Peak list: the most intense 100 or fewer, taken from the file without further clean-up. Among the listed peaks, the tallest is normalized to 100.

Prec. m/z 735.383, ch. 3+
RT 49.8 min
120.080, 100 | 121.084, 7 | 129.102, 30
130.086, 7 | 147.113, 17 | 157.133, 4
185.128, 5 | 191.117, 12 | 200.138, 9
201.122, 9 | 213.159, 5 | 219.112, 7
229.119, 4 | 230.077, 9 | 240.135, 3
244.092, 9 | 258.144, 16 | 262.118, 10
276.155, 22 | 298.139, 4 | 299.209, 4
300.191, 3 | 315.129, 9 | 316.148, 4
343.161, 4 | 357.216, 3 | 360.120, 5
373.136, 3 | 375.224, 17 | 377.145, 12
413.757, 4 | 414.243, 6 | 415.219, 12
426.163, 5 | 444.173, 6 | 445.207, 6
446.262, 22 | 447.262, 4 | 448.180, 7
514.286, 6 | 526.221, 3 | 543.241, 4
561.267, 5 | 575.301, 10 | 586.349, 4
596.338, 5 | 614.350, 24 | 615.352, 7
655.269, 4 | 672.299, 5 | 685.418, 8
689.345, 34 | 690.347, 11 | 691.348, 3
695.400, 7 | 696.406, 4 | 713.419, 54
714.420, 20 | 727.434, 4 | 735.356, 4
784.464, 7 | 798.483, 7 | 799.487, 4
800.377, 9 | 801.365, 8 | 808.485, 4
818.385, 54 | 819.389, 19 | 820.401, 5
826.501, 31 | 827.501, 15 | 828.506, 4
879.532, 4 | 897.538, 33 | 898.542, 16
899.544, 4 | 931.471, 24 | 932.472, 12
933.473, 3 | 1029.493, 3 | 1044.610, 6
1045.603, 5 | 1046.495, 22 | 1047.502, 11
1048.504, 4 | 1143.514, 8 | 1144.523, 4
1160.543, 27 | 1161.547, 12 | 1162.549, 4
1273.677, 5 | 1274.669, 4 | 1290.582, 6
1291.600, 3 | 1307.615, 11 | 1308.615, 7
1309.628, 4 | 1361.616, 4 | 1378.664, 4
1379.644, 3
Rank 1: AKVDSLVLAFNDLENEAVEK
Posterior probability: 0.99
Theoretical neutral mass: 2203.1372 Da | Matched intensity: 90% | Order not shown by the fragments: A1-K2, D4-L6
Interpreted peaks:
120.080  imm(F)
121.084  imm(F) M+1
129.102  y1-H2O
130.086  y1-NH3
147.113  y1
157.133  int. LA-CO
185.128  int. LA
191.117  int. AF-CO
200.138  b2
201.122  int. SL
213.159  int. LV
219.112  int. AF
229.119  int. DL
230.077  int. ND
244.092  int. EN
258.144  y2-H2O
262.118  int. FN
276.155  y2
298.139  int. DSL-H2O
299.209  b3
300.191  int. SLV
315.129  int. NEA
316.148  int. DSL
343.161  int. NDL
357.216  b7(2+)
373.136  int. ENE
375.224  y3
377.145  int. FND
413.757  b8(2+)
415.219  int. VDSL
444.173  int. ENEA
446.262  y4
447.262  y4 M+1
448.180  int. AFND
514.286  b10-NH3(2+)
575.301  y5
596.338  b6-H2O
614.350  b6
615.352  b6 M+1
689.345  y6
690.347  y6 M+1
691.348  y6 M+2
695.400  b7-H2O
696.406  b7-H2O M+1
713.419  b7
714.420  b7 M+1
800.377  y7-H2O
801.365  y7-NH3
808.485  b8-H2O
818.385  y7
819.389  y7 M+1
826.501  b8
827.501  b8 M+1
828.506  b8 M+2
879.532  b9-H2O
897.538  b9
898.542  b9 M+1
899.544  b9 M+2
931.471  y8
932.472  y8 M+1
933.473  y8 M+2
1044.610  b10
1046.495  y9
1047.502  y9 M+1
1048.504  y9 M+2
1143.514  y10-NH3
1144.523  y10-NH3 M+1
1160.543  y10
1161.547  y10 M+1
1162.549  y10 M+2
1273.677  b12
1290.582  y11-NH3
1307.615  y11
1308.615  y11 M+1
1309.628  y11 M+2
1361.616  y12-NH3
1378.664  y12

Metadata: Protease: trypsin. The mass spectrometer used was Orbitrap Exploris 480, with HCD as the fragmentation method.